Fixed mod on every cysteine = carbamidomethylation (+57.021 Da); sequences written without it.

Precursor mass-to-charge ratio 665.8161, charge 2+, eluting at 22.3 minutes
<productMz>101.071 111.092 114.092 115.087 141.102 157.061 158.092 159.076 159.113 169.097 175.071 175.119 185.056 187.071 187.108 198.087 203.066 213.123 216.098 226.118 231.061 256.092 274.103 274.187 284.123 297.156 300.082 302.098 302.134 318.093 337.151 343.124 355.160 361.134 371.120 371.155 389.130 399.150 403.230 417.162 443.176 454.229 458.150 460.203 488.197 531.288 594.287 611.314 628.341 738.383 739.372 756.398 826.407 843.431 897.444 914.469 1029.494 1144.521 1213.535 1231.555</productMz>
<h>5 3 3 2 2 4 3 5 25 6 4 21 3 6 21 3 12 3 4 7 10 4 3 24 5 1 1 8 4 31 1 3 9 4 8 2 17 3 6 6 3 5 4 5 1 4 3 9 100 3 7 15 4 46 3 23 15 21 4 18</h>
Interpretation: VSDDASQPQEVR (99%)
PTMs: none
Elemental formula: C53H87N17O23
Mass error: +1.2 ppm
Neutral mass: 1329.618 Da
Peak labels:
  101.071 Imm-Q
  158.092 y1-NH3
  159.076 int. AS
  159.113 a2
  169.097 b2-H2O
  175.071 int. SD-CO
  175.119 y1
  185.056 int. SD-H2O
  187.071 int. DA
  187.108 b2
  198.087 int. SQ-H2O
  203.066 int. SD
  216.098 int. SQ
  226.118 int. QP
  231.061 int. DD
  256.092 int. DAS-H2O
  274.103 int. DAS
  274.187 y2
  284.123 b3-H2O
  300.082 int. SDD-H2O
  302.098 int. DDA
  302.134 b3
  318.093 int. SDD
  337.151 int. PQE-H2O
  355.160 int. PQE
  389.130 int. SDDA
  399.150 b4-H2O
  403.230 y3
  417.162 b4
  454.229 int. PQEV
  460.203 a5
  488.197 b5
  531.288 y4
  611.314 y5-NH3
  628.341 y5
  738.383 y6-H2O
  739.372 y6-NH3
  756.398 y6
  826.407 y7-NH3
  843.431 y7
  897.444 y8-NH3
  914.469 y8
  1029.494 y9
  1144.521 y10
  1213.535 y11-H2O
  1231.555 y11

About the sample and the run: The sample material stems from Synechococcus elongatus PCC 7942 = FACHB-805. Recorded for this sample: strain: PCC 7942; material: isolated thylakoid membranes; genotype: wild type; medium: BG11; treatment: growth light (40 µmol photons m-2 s-1); time: 14 days. Protease used: trypsin. Measured on Q Exactive.